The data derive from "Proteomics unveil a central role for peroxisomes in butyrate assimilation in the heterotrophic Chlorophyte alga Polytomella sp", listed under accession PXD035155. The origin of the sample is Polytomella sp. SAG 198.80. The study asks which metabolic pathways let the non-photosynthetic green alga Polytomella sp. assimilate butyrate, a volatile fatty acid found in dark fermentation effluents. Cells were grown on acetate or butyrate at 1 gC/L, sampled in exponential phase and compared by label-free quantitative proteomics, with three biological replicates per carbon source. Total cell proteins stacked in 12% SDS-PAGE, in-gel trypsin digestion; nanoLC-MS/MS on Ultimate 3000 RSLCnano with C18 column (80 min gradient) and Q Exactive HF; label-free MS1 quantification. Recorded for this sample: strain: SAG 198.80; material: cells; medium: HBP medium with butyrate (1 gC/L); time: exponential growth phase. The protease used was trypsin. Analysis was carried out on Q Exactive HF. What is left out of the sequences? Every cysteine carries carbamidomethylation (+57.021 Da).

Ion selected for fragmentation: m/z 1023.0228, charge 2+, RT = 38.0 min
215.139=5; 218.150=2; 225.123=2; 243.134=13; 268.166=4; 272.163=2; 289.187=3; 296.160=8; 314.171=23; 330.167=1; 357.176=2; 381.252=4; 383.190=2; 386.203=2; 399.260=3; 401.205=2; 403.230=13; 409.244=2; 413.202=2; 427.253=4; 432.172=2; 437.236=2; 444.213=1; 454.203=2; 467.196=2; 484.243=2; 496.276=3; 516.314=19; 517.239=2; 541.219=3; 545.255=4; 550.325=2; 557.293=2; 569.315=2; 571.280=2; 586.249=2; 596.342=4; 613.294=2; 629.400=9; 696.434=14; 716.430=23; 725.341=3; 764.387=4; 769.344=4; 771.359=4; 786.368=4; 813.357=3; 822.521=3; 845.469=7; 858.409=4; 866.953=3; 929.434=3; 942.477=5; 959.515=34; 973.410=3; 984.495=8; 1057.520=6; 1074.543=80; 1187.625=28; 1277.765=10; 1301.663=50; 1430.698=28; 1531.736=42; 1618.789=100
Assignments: 218.150 y2 +AK | 289.187 y3 +A | 403.230 y4 +N | 516.314 y5 +L | 629.400 y6 +L | 716.430 y7 +S | 845.469 y8 +E | 959.515 y9 +N | 1074.543 y10 +D | 1187.625 y11 +I | 1301.663 y12 +N | 1618.789 y15 +STE | 243.134 b2 +EL | 314.171 b3 +A | 427.253 b4 +I | 272.163 y3-17 | 386.203 y4-17 | 1057.520 y10-17 | 225.123 b2-18 | 296.160 b3-18 | 409.244 b4-18 | 496.276 b5-18 | 215.139 a2 | 399.260 a4 | 330.167 int ESL | 357.176 int ENI | 432.172 int STEN
Best match: ELAISTENIDNESLLNAAK
Assignment confidence: firm, 99%
Mods: none
Molecular formula: C86H145N23O34
Theoretical neutral mass: 2044.0324 Da
Precursor error: -0.7 ppm
Share of listed intensity explained: 70%
Backbone bonds with an ion: 14 of 18
Neutral mass: 2044.031 Da
Order not fixed by the main ion series: E1-L2, S5-E7, A18-K19